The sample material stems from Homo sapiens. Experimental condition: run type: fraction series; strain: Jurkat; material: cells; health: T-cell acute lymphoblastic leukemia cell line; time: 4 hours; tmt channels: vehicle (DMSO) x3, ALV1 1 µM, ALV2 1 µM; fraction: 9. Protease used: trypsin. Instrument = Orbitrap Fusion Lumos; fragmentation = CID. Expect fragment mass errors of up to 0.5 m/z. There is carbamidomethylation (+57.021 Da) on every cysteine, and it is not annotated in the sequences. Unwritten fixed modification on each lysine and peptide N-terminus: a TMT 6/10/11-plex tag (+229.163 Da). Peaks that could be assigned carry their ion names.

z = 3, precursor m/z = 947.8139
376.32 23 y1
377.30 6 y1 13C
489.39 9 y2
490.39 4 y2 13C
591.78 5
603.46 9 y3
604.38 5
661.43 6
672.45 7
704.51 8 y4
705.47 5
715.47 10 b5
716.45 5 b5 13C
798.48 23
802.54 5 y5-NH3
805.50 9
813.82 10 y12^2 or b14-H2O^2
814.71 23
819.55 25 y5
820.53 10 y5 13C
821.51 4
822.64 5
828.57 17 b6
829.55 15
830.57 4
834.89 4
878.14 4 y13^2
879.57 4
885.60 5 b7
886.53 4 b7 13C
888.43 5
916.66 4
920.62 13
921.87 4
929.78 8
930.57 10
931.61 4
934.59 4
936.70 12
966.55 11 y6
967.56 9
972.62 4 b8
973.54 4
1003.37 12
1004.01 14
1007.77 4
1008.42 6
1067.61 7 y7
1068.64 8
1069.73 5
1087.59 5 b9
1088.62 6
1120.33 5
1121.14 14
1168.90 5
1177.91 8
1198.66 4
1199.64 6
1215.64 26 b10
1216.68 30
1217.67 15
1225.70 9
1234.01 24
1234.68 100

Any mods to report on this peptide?
Negative.

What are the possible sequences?
EVSGLLGSDQPDSEMTFDTNIK
Confidence in the match: 0.99
Alternatives: -

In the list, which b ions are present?
b5, b6, b7, b8, b9 and b10.

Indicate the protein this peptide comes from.
Protein associated with UVRAG as autophagy enhancer (RUBCNL, Q9H714), residues 240 to 261.